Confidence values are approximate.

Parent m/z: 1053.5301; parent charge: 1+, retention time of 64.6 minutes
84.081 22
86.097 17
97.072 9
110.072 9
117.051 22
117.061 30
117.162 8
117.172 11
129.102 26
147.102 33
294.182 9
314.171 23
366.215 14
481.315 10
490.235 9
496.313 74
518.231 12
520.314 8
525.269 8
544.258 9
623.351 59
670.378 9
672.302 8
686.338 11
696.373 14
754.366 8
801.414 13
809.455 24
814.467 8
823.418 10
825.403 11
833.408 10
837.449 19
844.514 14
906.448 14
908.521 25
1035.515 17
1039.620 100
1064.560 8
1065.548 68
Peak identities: 86.097: immonium L/I, 544.258: b(5), 623.351: y(5), 801.414: b(7), 837.449: y(7), 1035.515: parent-H2O
Match: SEVDLTRSF
Chance of being right: 90%
Could also be: none in contention
Mods: none; Elemental formula: C45H72N12O17; Monoisotopic mass: 1052.5138 Da; Precursor error: +8.5 ppm; Bond coverage: 4 of 8; Measured neutral mass: 1052.523 Da; Order taken from the database: S1-E2, V3-D4, T6-R7, S8-F9

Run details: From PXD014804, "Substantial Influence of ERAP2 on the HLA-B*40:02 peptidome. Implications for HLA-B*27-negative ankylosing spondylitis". The sample comes from Homo sapiens. Recorded for this sample: strain: HMy2.C1R transfected with HLA-B*40:02; material: B lymphoblastoid cells; extract: HLA class I-bound peptides (W6/32 immunoaffinity, acid elution). Keep in mind that nobody digested this sample with a protease before measuring it. Fragmentation: HCD; instrument: Q Exactive.